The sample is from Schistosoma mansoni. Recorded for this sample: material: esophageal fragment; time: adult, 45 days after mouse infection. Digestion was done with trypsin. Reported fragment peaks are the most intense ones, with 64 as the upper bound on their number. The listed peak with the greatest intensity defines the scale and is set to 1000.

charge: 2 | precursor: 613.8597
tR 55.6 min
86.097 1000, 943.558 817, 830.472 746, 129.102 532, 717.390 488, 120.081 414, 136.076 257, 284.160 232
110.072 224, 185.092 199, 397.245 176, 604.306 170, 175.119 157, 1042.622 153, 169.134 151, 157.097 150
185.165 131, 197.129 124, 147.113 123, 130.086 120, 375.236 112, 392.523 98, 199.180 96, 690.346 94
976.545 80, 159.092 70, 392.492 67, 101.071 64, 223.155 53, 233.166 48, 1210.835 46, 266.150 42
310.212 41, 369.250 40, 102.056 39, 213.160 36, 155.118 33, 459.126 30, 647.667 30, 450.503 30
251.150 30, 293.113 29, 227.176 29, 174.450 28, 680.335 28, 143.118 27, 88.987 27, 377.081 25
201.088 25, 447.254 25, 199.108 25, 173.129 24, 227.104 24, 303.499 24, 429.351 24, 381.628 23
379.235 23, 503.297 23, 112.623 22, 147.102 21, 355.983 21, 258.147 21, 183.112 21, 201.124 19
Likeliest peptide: SPVLLLNDSLR
Reliability: 99%
Could also be: nothing close
Chemical formula: C54H95N15O17; Calculated mass: 1225.7030 Da; Precursor mass error: +1.5 ppm; Matched intensity: 64%; Cleavages seen: 7 of 10; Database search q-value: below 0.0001; Residues the ladder does not order: S1-P2, N7-D8, S9-L10
Fragment ions:
m/z 86.10: imm(L/I)
m/z 157.10: a(2)
m/z 169.13: internal PV-CO
m/z 173.13: internal SL-CO
m/z 175.12: y(1)
m/z 183.11: internal SL-H2O
m/z 185.09: b(2)
m/z 185.17: internal VL-CO
m/z 197.13: internal PV
m/z 199.18: internal LL-CO
m/z 201.12: internal SL
m/z 213.16: internal VL
m/z 227.18: internal LL
m/z 266.15: b(3)-H2O
m/z 284.16: b(3)
m/z 310.21: internal PVL
m/z 369.25: a(4)
m/z 375.24: y(3)
m/z 379.24: b(4)-H2O
m/z 397.25: b(4)
m/z 604.31: y(5)
m/z 717.39: y(6)
m/z 830.47: y(7)
m/z 943.56: y(8)
m/z 1042.62: y(9)